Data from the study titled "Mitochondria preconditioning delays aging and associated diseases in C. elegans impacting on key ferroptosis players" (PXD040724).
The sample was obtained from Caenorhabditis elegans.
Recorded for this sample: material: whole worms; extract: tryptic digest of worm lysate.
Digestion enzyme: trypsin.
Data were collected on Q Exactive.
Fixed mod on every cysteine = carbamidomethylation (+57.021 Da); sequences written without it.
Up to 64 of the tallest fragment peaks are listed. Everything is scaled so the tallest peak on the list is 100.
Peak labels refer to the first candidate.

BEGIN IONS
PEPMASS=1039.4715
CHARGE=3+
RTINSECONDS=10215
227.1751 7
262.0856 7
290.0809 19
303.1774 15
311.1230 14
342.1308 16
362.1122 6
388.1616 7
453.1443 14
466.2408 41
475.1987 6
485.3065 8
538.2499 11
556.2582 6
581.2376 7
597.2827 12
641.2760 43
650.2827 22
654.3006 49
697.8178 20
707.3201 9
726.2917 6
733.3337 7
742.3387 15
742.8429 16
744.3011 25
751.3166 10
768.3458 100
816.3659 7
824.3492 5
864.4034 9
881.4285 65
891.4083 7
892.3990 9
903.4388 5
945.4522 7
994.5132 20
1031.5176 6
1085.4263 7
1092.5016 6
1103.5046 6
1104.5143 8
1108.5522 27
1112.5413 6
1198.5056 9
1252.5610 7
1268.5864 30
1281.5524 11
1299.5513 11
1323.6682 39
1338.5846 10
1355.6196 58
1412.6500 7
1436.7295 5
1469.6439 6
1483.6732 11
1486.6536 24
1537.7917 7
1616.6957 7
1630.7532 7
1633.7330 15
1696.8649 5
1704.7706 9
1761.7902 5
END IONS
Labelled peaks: y2 +QR (303.1774), y3 +Y (466.2408), y4 +M (597.2827), y5 +G (654.3006), y6 +N (768.3458), y7 +I (881.4285), y8 +L (994.5132), y9 +N (1108.5522), y10 +C (1268.5864), y11 +S (1355.6196), y12 +M (1486.6536), y13 +F (1633.7330), y14 +A (1704.7706), b2 +CE (290.0809), b3 +Y (453.1443), b4 +K (581.2376), b5 +Y (744.3011), b8 +PED (1085.4263), b9 +L (1198.5056), b10 +T (1299.5513), b10^2 (650.2827), b11 +L (1412.6500), b12 +A (1483.6732), b12^2 (742.3387), b13 +F (1630.7532), b14 +M (1761.7902), y6-NH3 (751.3166), y7-NH3 (864.4034), y11-NH3 (1338.5846), y12-NH3 (1469.6439), y13-NH3 (1616.6957), b5-H2O (726.2917), b10-H2O (1281.5524), b10-H2O^2 (641.2760), b11-H2O^2 (697.8178), b12-H2O^2 (733.3337), a2 (262.0856), int LI (227.1751), int PED (342.1308), int SCN (362.1122), int CNL (388.1616), int SCNL (475.1987), int PEDLT (556.2582), b12^2 M+1 (742.8429)
Putative peptide: CEYKYPEDLTLAFMSCNLINGMYQR
Confidence: 0.99
Lower-ranked matches: none found
Molecular formula: C136H206N34O42S4 | Explained intensity: 82% | Cleavages seen: 20 of 24 | Protein match: Probable elongation factor 1-gamma (eef-1G, P54412) | Taxon: Caenorhabditis elegans | Order not shown by the fragments: C1-E2, P6-D8, Q24-R25